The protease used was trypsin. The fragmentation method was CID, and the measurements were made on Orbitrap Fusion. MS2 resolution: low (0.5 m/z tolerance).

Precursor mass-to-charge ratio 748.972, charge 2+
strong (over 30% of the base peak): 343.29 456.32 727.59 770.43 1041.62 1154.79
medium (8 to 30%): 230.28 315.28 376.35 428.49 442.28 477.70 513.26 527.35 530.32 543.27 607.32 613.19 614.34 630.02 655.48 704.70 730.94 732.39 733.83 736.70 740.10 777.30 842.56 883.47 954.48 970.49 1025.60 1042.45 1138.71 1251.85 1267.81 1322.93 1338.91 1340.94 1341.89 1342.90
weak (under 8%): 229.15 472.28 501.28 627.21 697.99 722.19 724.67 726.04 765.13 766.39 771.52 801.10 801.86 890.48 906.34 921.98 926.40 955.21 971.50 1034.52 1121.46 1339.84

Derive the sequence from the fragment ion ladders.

Precursor (2+) at m/z 748.972: neutral mass 1495.929 Da.

y ladder (C-terminus first), start = water + proton (19.018):
y(n) 472.28: +453.26 = a gap, not read here
y(n) 543.27: +70.99 = A
y(n) 614.34: +71.07 = A
y(n) 727.59: +113.25 = L/I
y(n) 842.56: +114.97 = D
y(n) 970.49: +127.93 = Q
y(n) 1041.62: +71.13 = A
y(n) 1154.79: +113.17 = L/I
Interval from the last y ion to the full peptide (MH+): 342.15 = L/I with the terminal +229.16

b series, reading in from the N-terminus, initial value a proton (1.007):
b1 343.29: +342.28 = L/I with the terminal +229.16
b2 456.32: +113.03 = L/I
b3 527.35: +71.03 = A
b4 655.48: +128.13 = Q
b5 770.43: +114.95 = D
b6 883.47: +113.04 = L/I
b7 954.48: +71.01 = A
b8 1025.60: +71.12 = A
b9 1138.71: +113.11 = L/I
b10 1251.85: +113.14 = L/I
b11 1322.93: +71.08 = A
Delta mass, final b ion to full peptide (MH+ minus water): 156.00 = R

The peptide comes out as [TMT6plex]-LLAQDIAALIAR, calculated mass 1495.929 Da. These steps cannot tell L from I.

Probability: 99%
Fragment annotation:
y2-NH3 229.15
a1 315.28
b1 343.29
a2 428.49
b2 456.32
y4 472.28
b3 527.35
y5 543.27
y6 614.34
b4 655.48
y7 727.59
precursor-H2O++ 740.10
b5 770.43
b5 13C 771.52
y8 842.56
b6 883.47
b7 954.48
y9 970.49
y9 13C 971.50
b8 1025.60
y10 1041.62
y10 13C 1042.45
b9 1138.71
y11 1154.79
b10 1251.85
b11 1322.93